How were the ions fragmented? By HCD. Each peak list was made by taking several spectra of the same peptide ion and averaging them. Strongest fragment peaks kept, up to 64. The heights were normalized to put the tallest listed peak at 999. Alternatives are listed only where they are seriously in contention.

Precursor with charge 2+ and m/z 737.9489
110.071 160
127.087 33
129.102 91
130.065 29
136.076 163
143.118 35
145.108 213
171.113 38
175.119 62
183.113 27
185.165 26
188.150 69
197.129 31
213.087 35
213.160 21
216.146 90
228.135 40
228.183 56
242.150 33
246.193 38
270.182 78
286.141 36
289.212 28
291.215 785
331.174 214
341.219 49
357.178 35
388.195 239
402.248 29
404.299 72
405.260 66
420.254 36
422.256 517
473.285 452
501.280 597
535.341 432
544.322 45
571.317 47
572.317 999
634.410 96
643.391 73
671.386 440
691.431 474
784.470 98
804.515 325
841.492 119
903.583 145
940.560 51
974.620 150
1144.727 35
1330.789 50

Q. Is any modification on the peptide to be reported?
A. Yes: an iTRAQ 4-plex tag on the N-terminus and an iTRAQ 4-plex tag on K12.

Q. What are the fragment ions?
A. 291.22 is y1, 422.26 is y2, 535.34 is y3, 634.41 is y4, 691.43 is y5, 804.52 is y6, 903.58 is y7, 974.62 is y8, 1144.73 is y10, 216.15 is b1, 331.17 is b2, 388.20 is b3, 501.28 is b4, 572.32 is b5, 671.39 is b6, 784.47 is b7, 841.49 is b8, 940.56 is b9, 188.15 is a1, 473.29 is a4, 544.32 is a5, 643.39 is a6, 143.12 is int(GL-CO), 171.11 is int(GL), 185.17 is int(VI-CO), 213.16 is int(VI), 242.15 is int(GLA), 270.18 is int(VIG), 286.14 is int(DGL), 341.22 is int(GLAV), 357.18 is int(DGLA), 145.11 is cleaved tag

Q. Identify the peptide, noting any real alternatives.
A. [iTRAQ4plex]-ADGLAVIGVLMK[iTRAQ4plex] 99%

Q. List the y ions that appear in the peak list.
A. y1, y2, y3, y4, y5, y6, y7, y8 and y10.

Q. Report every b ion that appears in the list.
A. b1, b2, b3, b4, b5, b6, b7, b8 and b9.

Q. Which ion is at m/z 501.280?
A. The signal at m/z 501.280 is annotated b4: the first 4 residues (ADGL), charge 1+.